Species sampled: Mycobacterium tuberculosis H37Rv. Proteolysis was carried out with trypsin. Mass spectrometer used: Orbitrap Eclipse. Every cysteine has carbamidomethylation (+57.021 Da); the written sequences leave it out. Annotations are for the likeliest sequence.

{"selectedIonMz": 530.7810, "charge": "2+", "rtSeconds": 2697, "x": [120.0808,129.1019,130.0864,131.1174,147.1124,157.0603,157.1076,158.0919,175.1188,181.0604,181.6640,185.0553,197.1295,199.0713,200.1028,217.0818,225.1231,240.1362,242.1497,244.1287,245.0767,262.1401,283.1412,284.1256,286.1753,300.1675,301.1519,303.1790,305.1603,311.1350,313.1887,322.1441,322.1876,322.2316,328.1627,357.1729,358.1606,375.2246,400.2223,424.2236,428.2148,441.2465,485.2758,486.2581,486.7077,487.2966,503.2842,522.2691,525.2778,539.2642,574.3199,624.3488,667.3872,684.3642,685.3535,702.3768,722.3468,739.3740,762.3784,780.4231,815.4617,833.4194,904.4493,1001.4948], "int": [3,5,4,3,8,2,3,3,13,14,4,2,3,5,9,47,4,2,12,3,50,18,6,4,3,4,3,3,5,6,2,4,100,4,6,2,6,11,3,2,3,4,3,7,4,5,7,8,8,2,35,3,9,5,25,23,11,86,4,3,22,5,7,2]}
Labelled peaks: 120.0808 = imm. F, 157.1076 = y1-H2O, 158.0919 = y1-NH3, 175.1188 = y1, 240.1362 = internal-AAP, 305.1603 = y2-NH3, 322.1876 = y2, 522.2691 = precursor-NH3^2+, 525.2778 = b5, 624.3488 = b6, 722.3468 = b7-NH3, 739.3740 = b7, 762.3784 = y6, 833.4194 = y7, 904.4493 = y8
Candidate: RAAPEVDFR, 99%
PTMs: none
Calculated monoisotopic mass: 1059.5461 Da
Explained intensity: 38%
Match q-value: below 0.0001
Stretches of unproven order: P4-E5
Likely also present: DELQAQIDK (2+), giving 147.1124 = y1, 245.0767 = b2, 262.1401 = y2, 358.1606 = b3, 375.2246 = y3, 503.2842 = y4, 574.3199 = y5, 702.3768 = y6, 815.4617 = y7